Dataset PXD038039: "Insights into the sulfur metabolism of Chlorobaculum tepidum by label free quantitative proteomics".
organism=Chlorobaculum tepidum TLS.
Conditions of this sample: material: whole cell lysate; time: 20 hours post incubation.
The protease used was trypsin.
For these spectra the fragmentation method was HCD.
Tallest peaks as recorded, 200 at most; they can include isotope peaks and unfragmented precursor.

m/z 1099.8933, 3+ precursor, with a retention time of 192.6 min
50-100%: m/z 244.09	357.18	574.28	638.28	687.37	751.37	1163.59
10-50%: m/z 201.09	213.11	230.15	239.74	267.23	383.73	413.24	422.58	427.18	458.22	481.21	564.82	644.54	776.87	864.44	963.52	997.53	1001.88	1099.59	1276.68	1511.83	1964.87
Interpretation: NELTKPVNTPEEAEAVGIELAEVLLSM(ox)GAEK (90%)
Mods: oxidation on M27 | Calculated mass: 3296.6698 Da | Intensity explained: 76% | Bond coverage: 11 of 30 | From protein: Porphobilinogen deaminase (hemC, Q8KCJ4) | Neutral mass: 3296.658 Da
Annotation: 638.28 y6 | 751.37 y7 | 864.44 y8 | 963.52 y9 | 1163.59 y11 | 1276.68 y12 | 244.09 b2 | 357.18 b3 | 458.22 b4 | 997.53 b9 | 776.87 b14++ | 574.28 y6-CH4SO | 687.37 y7-CH4SO | 1099.59 y11-CH4SO | 1511.83 y15-CH4SO | 201.09 internal-EA | 230.15 internal-TK | 413.24 internal-GIEL | 427.18 internal-PEEA